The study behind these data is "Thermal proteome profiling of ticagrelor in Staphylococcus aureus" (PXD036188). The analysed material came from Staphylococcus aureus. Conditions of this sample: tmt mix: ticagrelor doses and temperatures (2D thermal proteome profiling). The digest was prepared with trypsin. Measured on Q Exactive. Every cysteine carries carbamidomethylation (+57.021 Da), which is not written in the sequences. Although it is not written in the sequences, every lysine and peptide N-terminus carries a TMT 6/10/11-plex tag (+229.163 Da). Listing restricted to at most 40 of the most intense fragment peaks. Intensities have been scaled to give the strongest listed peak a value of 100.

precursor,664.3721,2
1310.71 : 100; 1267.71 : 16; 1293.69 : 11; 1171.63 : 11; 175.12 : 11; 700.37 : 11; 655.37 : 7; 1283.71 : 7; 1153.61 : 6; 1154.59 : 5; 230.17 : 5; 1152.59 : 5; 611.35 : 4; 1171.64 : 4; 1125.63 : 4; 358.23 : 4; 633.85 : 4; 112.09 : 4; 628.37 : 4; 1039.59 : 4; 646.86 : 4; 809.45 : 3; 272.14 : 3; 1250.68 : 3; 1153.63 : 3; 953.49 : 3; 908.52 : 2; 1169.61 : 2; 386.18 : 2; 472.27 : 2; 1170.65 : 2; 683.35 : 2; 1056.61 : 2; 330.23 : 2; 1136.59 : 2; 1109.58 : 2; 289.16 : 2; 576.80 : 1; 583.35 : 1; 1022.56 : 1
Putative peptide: QNRPTVNNR 99%
Mass error: -1.7 ppm | Matched intensity: 31% | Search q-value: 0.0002 | From protein: Protoheme IX farnesyltransferase (ctaB, Q99UY7) | Residues: 90-98 | Organism: Staphylococcus aureus | Precursor neutral mass: 1326.730 Da
Matched peaks:
175.12  y1
289.16  y2
700.37  y6
358.23  b1
472.27  b2
628.37  b3
1039.59  b7
1153.63  b8
272.14  y2-NH3
386.18  y3-NH3
683.35  y6-NH3
953.49  y8-NH3
611.35  b3-NH3
809.45  b5-NH3
908.52  b6-NH3
1022.56  b7-NH3
330.23  a1
1125.63  a8
655.37  precursor-H2O^2
112.09  Imm-R-NH3
230.17  whole tag